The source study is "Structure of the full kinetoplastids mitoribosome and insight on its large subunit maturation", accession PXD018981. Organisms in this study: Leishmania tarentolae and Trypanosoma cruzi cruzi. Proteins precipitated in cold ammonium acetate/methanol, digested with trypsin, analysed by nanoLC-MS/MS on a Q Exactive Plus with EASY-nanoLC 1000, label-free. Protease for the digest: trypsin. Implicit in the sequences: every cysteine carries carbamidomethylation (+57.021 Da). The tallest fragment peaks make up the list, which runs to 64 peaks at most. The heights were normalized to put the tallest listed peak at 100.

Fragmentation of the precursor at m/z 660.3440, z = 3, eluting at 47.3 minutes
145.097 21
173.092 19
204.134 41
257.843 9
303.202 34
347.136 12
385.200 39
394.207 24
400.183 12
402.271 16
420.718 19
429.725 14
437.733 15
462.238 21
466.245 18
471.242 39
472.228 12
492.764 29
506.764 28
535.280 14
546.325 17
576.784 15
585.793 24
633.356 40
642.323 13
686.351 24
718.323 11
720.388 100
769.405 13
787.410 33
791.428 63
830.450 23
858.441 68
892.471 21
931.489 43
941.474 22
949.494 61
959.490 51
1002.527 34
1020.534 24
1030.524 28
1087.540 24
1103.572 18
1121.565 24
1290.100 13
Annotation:
| m/z | ion |
|---|---|
| 204.134 | y2 |
| 303.202 | y3 |
| 402.271 | y4 |
| 546.325 | y6 |
| 633.356 | y7 |
| 720.388 | y8 |
| 791.428 | y9 |
| 892.471 | y10 |
| 949.494 | y11 |
| 1020.534 | y12 |
| 1121.565 | y13 |
| 686.351 | b7 |
| 787.410 | b8 |
| 394.207 | b8²⁺ |
| 858.441 | b9 |
| 429.725 | b9²⁺ |
| 959.490 | b10 |
| 1030.524 | b11 |
| 1087.540 | b12 |
| 437.733 | y10-H2O²⁺ |
| 931.489 | y11-H2O |
| 466.245 | y11-H2O²⁺ |
| 1002.527 | y12-H2O |
| 1103.572 | y13-H2O |
| 769.405 | b8-H2O |
| 385.200 | b8-H2O²⁺ |
| 420.718 | b9-H2O²⁺ |
| 941.474 | b10-H2O |
| 471.242 | b10-H2O²⁺ |
| 506.764 | b11-H2O²⁺ |
| 535.280 | b12-H2O²⁺ |
| 585.793 | b13-H2O²⁺ |
| 830.450 | a9 |
| 145.097 | int. AT-CO |
| 173.092 | int. AT |
Top candidate: SGATRVNTATAGTASSGSVVGK
Certainty: 0.99
Mods: none
Calculated monoisotopic mass: 1978.0079 Da
Precursor mass error: +1.1 ppm
Share of listed intensity explained: 88%
Cleavages seen: 13 of 21
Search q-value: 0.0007
Protein match: Dihydrolipoamide acetyltransferase (ECC02_009508, A0A7J6XTZ5)
Species: Trypanosoma cruzi
Neutral mass: 1978.010 Da
Specificity: one end was not made by the enzyme
Stretches of unproven order: S1-N7, G17-S18, G21-K22